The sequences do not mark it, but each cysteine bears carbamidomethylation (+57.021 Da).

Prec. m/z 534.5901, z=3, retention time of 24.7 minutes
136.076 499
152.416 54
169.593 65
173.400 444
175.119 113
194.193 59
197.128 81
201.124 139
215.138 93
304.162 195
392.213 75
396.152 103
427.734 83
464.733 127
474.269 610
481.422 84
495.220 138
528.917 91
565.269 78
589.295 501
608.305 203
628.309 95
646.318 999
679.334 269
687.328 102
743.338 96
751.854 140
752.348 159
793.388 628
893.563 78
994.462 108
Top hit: VEEHIANYGDGIER (confident, 99%)
Mods: none
Calculated monoisotopic mass: 1600.7481 Da
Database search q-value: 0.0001
Residues the ladder does not order: E3-H4, A6-N7, G11-I12
Fragment matches: 646.318 y6; 793.388 b7; 474.269 y4; 589.295 y5; 136.076 imm. Y; 608.305 b5; 304.162 y2; 751.854 y13++; 201.124 a2; 495.220 b4; 175.119 y1; 994.462 y9; 396.152 int EEH; 687.328 y12++; 743.338 y13-NH3++; 628.309 y6-H2O; 528.917 prec-NH3+++

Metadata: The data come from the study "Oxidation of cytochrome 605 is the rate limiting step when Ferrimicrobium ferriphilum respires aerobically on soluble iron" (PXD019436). The origin of the sample is Ferrimicrobium acidiphilum DSM 19497. Sample details: run type: fraction series; strain: DSM 19497; material: cells; fraction: basic reverse phase fraction 04. Proteolytic enzyme: trypsin. These are HCD spectra acquired on Orbitrap Fusion.